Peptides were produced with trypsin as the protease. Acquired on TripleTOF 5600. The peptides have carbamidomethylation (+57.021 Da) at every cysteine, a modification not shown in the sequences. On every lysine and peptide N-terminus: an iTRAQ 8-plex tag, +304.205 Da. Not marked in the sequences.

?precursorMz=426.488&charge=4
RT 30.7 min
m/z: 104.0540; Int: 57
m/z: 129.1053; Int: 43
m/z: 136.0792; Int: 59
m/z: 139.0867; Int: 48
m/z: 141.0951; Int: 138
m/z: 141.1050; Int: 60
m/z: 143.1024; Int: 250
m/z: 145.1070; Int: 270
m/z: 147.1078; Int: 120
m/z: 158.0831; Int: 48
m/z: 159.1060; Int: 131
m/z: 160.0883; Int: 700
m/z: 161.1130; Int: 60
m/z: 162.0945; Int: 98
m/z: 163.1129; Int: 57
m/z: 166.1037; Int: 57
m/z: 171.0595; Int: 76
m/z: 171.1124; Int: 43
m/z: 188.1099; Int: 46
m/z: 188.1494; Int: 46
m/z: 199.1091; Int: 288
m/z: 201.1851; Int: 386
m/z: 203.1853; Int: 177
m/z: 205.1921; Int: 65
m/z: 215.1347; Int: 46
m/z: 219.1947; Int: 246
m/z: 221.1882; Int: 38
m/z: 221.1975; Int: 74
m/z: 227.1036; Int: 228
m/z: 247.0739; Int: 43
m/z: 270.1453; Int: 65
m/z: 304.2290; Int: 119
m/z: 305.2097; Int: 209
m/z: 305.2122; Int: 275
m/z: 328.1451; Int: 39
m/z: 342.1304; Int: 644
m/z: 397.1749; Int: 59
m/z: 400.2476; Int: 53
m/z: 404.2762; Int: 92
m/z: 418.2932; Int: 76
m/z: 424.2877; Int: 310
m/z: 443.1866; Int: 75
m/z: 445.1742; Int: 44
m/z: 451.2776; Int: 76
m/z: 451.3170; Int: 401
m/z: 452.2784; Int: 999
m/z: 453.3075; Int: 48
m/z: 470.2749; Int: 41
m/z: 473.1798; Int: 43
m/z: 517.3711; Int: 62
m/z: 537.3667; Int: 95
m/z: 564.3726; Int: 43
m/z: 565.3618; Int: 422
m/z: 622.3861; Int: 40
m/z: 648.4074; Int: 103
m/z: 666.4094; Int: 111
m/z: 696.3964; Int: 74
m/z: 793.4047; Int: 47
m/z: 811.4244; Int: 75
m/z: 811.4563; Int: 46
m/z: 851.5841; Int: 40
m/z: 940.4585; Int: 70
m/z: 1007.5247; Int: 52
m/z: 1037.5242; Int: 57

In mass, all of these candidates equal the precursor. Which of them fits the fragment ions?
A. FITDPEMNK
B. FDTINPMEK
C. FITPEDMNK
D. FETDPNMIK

Answer: C

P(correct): 0.99
Marked peaks: 104.0540 -> imm. M, 305.2097 -> whole tag, 342.1304 -> int(PED), 424.2877 -> a1, 451.3170 -> y1, 452.2784 -> b1, 537.3667 -> a2, 565.3618 -> b2, 666.4094 -> b3, 696.3964 -> y3, 793.4047 -> y4-H2O, 811.4244 -> y4, 940.4585 -> y5, 1007.5247 -> b6, 1037.5242 -> y6